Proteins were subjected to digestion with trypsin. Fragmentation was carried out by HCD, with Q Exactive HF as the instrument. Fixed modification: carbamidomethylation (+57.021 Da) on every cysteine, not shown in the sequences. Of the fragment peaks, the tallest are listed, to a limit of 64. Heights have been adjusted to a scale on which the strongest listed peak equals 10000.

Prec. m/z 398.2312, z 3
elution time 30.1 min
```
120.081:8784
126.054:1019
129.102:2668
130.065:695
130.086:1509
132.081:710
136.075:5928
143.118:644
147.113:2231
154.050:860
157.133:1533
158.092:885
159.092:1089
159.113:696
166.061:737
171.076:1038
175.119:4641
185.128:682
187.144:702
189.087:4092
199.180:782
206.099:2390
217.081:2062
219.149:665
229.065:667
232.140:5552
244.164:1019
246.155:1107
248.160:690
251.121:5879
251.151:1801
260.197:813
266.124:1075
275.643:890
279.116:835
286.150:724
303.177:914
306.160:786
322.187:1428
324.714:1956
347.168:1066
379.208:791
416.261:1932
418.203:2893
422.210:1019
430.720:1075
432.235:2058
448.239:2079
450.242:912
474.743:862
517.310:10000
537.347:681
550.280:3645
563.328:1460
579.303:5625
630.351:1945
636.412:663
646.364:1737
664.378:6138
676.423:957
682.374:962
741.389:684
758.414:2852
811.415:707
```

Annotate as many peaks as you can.
* 175.119 = y1
* 232.140 = y2
* 347.168 = y3
* 418.203 = y4
* 630.351 = y6
* 758.414 = y7
* 448.239 = y8++
* 185.128 = b2
* 563.328 = b5
* 158.092 = y1-NH3
* 741.389 = y7-NH3
* 157.133 = a2
* 322.187 = ALH internal
* 379.208 = LHQ internal
* 450.242 = ALHQ internal

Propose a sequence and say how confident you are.
LALHQLVADGR
P(correct): 99%
Other candidates: none

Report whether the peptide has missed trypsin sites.
None.

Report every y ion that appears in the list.
y1, y2, y3, y4, y6, y7 and y8.

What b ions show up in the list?
b2 and b5.